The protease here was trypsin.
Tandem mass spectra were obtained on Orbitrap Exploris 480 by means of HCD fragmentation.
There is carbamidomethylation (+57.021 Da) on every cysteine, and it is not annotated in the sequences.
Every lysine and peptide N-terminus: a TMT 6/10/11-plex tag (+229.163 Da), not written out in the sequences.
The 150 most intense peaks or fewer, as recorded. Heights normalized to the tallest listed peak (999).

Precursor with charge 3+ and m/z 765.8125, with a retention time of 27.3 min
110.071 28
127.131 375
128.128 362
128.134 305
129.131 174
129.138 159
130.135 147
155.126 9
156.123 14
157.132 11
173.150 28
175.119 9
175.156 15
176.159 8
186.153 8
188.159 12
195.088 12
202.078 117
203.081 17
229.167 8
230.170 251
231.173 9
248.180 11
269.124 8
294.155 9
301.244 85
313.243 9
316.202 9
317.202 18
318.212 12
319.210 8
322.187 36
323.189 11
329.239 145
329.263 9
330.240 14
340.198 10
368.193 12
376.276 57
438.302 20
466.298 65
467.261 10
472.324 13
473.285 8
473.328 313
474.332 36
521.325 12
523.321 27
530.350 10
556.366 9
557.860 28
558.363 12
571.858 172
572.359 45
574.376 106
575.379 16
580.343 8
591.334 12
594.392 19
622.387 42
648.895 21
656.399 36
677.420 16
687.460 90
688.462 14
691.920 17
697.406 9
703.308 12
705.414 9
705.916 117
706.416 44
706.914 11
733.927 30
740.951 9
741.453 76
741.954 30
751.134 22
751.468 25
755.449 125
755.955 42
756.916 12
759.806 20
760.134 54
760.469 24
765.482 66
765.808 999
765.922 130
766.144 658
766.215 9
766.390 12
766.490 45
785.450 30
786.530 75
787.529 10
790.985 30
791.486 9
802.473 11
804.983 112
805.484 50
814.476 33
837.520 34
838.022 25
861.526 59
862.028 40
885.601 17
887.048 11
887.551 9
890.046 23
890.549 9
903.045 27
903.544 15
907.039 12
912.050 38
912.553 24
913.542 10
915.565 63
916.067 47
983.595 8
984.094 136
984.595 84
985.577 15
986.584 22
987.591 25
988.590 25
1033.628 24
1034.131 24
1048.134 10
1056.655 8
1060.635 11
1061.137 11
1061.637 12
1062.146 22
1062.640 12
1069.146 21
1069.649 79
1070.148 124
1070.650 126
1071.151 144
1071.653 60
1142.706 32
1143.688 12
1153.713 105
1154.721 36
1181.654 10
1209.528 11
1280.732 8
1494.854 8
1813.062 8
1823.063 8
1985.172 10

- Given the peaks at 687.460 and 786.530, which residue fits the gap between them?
  Measured gap 99.070 versus residue mass 99.068: a match to valine (V).

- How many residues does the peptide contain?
  15 residues long.

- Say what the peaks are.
  y1 +K 376.276, y2 +P 473.328, y3 +T 574.376, y4 +L 687.460, y5 +V 786.530, y6 +V 885.601, y8 +GN 1056.655, y9 +P 1153.713, y11^2+ +YK 837.520, y12^2+ +V 887.048, y13^2+ +G 915.565, y14^2+ +H 984.094, y14^3+ 656.399, b1 +V 329.239, b2 +H 466.298, b3 +G 523.321, b4 +V 622.387, b5 +Y 785.450, b6 +K 1142.706, b6^2+ 571.858, b8^2+ +PG 648.895, b9^2+ +N 705.916, b10^2+ +V 755.449, b11^2+ +V 804.983, b12^2+ +L 861.526, b13^2+ +T 912.050, y3-H2O 556.366, b9-NH3^2+ 697.406, b13-H2O^2+ 903.045, a1 301.244, a2 438.302, a4 594.392, precursor-H2O^3+ 759.806, precursor-NH3^3+ 760.134, precursor^3+ 765.808, int. HG 195.088, int. PGN 269.124, int. HGV 294.155, int. PGNV 368.193, int. PGNVV 467.261, int. YK 521.325, int. PGNVVL 580.343, int. GVYK 677.420, imm. H 110.071, cleaved tag 230.170, reporter 127.131, reporter 128.128, reporter 128.134, reporter 129.131, reporter 129.138, reporter 130.135, cleaved tag 13C 231.173, b1 13C 330.240, y2 13C 474.332, b6^2+ 13C 572.359, y3 13C 575.379, y4 13C 688.462, b9^2+ 13C 706.416, b9^2+ 13C2 706.914, b10^2+ 13C 755.955, precursor-NH3^3+ 13C 760.469, precursor^3+ 13C 766.144, y5 13C 787.529, b11^2+ 13C 805.484, y11^2+ 13C 838.022, b12^2+ 13C 862.028, y12^2+ 13C 887.551, b13-H2O^2+ 13C 903.544, b13^2+ 13C 912.553, y13^2+ 13C 916.067, y14^2+ 13C 984.595, y9 13C 1154.721

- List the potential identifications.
  VHGVYKPGNVVLTPK [0.99]